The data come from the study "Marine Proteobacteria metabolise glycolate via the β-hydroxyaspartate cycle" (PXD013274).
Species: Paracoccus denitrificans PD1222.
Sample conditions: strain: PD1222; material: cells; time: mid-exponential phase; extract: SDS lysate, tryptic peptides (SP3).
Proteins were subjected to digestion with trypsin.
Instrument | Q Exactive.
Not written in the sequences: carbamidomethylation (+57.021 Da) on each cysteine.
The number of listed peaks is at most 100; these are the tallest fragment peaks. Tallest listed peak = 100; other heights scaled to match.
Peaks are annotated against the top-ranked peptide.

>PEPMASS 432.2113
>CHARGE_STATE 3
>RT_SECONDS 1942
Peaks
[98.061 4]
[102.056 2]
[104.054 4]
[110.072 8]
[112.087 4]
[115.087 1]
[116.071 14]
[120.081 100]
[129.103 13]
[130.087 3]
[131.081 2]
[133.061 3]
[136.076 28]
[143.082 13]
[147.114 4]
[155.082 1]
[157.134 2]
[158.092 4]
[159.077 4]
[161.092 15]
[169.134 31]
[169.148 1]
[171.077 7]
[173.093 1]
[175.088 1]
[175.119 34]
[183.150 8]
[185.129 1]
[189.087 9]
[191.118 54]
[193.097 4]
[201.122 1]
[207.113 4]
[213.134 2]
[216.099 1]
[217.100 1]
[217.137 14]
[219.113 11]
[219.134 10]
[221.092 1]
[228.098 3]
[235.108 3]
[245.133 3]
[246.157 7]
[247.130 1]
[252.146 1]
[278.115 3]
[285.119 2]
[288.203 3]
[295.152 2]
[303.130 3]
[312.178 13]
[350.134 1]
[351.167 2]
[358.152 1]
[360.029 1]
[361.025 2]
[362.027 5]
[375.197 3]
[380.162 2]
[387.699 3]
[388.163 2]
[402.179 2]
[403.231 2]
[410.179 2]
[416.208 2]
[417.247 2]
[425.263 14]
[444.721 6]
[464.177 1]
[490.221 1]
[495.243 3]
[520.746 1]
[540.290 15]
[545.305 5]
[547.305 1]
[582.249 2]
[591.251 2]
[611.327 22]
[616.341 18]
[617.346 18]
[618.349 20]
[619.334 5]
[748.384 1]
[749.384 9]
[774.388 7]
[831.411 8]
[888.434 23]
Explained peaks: imm(F) at 120.08; a2 at 191.12; y1 at 175.12; imm(Y) at 136.08; y8 at 888.43; y5 at 611.33; y4 at 540.29; int(ST-CO) at 161.09; y3 at 425.26; y2 at 312.18; b2 at 219.11; int(ST) at 189.09; y7 at 831.41; imm(H) at 110.07; int(ST-H2O) at 171.08; y6 at 774.39; y8^2+ at 444.72; int(TG) at 159.08; y1-NH3 at 158.09; int(GY-CO) at 193.10; int(FS-CO) at 207.11; imm(R-NH3) at 112.09; int(GGY) at 278.12; y9^2+ at 495.24; int(FS) at 235.11; int(STGG) at 303.13; y6^2+ at 387.70; y3^2+ at 213.13; y2-NH3 at 295.15; y7^2+ at 416.21; int(TG-CO) at 131.08; int(TGG) at 216.10; int(GY) at 221.09; int(YAD) at 350.13
Peptide call: AFSTGGYADIHR
ID confidence: 99%
Modifications: none
Theoretical neutral mass: 1293.6102 Da
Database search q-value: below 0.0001
Protein: Phospho-2-dehydro-3-deoxyheptonate aldolase (Pden_3934, A1B906)
Position in protein: 191-202